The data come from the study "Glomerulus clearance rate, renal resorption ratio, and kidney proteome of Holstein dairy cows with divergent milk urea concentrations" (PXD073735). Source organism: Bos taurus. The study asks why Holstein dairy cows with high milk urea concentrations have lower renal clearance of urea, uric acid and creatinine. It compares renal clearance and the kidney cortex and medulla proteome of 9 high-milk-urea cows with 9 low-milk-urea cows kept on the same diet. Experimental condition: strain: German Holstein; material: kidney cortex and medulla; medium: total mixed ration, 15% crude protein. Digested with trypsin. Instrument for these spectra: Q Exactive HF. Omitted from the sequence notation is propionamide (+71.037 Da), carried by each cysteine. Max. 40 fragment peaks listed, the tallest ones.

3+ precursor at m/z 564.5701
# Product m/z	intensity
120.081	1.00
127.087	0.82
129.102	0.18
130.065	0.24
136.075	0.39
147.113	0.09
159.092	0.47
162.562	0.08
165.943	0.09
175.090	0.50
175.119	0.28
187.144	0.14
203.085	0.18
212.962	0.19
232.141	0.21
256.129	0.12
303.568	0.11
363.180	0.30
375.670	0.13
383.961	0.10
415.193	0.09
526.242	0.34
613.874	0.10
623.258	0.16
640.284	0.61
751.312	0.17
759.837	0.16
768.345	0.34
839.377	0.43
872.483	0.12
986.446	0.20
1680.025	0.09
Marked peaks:
| m/z | ion |
|---|---|
| 175.119 | y1 +R |
| 232.141 | y2 +G |
| 363.180 | y3 +M |
| 526.242 | y4 +Y |
| 640.284 | y5 +N |
| 768.345 | y6 +Q |
| 839.377 | y7 +A |
| 986.446 | y8 +F |
| 203.085 | b2 +AM |
| 623.258 | y5-NH3 |
| 751.312 | y6-NH3 |
| 175.090 | a2 |
| 120.081 | imm. F |
| 136.075 | imm. Y |
| 159.092 | imm. W |
Interpretation: AMDSDWFAQNYMGR (secure, 99%)
Mods: none | Calculated monoisotopic mass: 1690.6868 Da | Error: +1.0 ppm | Intensity explained: 66% | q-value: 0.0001 | Species: Bos taurus | Order not fixed by the main ion series: A1-M2, D3-W6